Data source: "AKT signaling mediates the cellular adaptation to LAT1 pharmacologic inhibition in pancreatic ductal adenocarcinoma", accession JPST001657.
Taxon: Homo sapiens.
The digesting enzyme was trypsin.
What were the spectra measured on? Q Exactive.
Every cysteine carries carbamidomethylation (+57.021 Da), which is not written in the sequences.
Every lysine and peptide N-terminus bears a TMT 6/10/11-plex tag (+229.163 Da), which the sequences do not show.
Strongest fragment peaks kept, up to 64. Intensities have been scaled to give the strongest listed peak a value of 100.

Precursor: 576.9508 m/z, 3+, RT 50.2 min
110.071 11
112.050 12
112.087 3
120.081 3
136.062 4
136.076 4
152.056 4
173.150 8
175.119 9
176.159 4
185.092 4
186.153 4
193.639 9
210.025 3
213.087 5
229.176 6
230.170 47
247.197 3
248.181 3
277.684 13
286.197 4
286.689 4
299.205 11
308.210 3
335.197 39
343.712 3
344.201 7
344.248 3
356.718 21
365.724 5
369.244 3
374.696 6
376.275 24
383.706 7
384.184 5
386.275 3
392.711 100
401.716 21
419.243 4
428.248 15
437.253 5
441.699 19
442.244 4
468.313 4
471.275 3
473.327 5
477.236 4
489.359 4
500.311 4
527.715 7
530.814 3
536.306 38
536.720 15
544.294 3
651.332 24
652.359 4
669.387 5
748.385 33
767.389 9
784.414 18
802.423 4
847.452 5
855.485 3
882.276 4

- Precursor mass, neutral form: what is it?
  A neutral mass of 1727.831 Da follows from (m/z − 1.00728) × 3.

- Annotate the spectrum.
  * 376.275 = y1 +K
* 536.306 = y2 +C
* 651.332 = y3 +D
* 748.385 = y4 +P
* 374.696 = y4²⁺
* 847.452 = y5 +V
* 386.275 = b1 +R
* 193.639 = b1²⁺
* 384.184 = b4²⁺ +VS[Phospho]D
* 441.699 = b5²⁺ +D
* 468.313 = b2-NH3
* 277.684 = b3-H3PO4²⁺
* 669.387 = b4-H3PO4
* 335.197 = b4-H3PO4²⁺
* 784.414 = b5-H3PO4
* 392.711 = b5-H3PO4²⁺
* 442.244 = b6-H3PO4²⁺
* 544.294 = precursor-H3PO4³⁺
* 185.092 = internal PD-CO
* 213.087 = internal PD
* 112.087 = imm(R-NH3)
* 230.170 = tag ion

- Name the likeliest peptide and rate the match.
  RVS[Phospho]DDVPDCK
Estimated probability: 0.99